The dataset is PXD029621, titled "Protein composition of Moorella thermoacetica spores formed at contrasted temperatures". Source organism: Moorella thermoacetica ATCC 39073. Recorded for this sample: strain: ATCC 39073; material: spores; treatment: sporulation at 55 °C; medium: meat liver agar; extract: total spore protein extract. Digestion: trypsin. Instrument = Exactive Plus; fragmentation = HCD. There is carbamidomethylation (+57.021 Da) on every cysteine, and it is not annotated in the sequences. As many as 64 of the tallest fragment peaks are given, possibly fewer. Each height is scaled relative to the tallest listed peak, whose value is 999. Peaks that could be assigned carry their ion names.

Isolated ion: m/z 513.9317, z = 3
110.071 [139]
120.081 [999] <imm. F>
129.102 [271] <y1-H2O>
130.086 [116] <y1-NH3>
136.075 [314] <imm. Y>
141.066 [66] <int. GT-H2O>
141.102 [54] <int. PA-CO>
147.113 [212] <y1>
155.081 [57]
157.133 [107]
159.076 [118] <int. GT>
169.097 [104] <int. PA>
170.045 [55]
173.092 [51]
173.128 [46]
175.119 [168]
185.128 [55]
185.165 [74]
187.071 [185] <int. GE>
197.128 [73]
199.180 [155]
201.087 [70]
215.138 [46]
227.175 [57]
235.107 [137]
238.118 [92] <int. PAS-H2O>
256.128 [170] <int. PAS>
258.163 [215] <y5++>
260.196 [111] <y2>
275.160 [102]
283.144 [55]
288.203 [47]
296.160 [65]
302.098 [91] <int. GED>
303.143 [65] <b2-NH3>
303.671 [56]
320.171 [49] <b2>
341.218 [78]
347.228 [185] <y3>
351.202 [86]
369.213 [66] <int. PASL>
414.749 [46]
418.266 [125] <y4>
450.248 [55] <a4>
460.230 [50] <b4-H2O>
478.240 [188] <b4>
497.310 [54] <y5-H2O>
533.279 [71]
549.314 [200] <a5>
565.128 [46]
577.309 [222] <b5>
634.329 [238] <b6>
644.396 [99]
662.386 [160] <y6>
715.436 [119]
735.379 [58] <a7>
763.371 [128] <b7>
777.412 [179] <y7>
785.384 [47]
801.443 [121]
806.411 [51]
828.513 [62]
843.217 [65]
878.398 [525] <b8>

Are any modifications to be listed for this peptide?
No, nothing to report.

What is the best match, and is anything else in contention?
- YRGTVGEDFPASLK (99%)

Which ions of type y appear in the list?
y1, y2, y3, y4, y5, y6 and y7.

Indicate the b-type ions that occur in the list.
b2, b4, b5, b6, b7 and b8.

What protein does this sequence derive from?
Adenylosuccinate synthetase (purA, Q2RG43), residues 348 to 361; number of other genes with the same peptide: 1.

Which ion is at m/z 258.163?
m/z 258.163 is identified as y5++, representing the last 5 residues (PASLK), charge 2+.